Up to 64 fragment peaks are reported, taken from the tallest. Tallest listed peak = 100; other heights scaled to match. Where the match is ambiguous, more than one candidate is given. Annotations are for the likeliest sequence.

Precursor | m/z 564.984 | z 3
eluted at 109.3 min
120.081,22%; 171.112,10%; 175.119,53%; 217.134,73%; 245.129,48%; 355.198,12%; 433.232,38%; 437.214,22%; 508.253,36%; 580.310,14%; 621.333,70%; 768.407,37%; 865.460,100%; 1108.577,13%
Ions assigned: 120.081 = immonium F; 175.119 = y1; 217.134 = int. PF-CO; 245.129 = int. PF; 433.232 = y7++; 437.214 = y3; 508.253 = y4; 621.333 = y5; 768.407 = y6; 865.460 = y7; 1108.577 = y10
Peptide candidates:
* VSLTALSGVPFIAFDR	90%
Modifications: none | Molecular formula: C79H125N19O22 | Bond coverage: 7 of 15 | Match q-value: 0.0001 | Precursor neutral mass: 1691.930 Da

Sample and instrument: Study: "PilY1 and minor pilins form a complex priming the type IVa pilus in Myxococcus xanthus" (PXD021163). Material from Myxococcus xanthus DK 1622 was analysed. Sample conditions: strain: DK1622 derivative. Peptides were generated by digestion with trypsin. Tandem mass spectra were obtained on Q Exactive.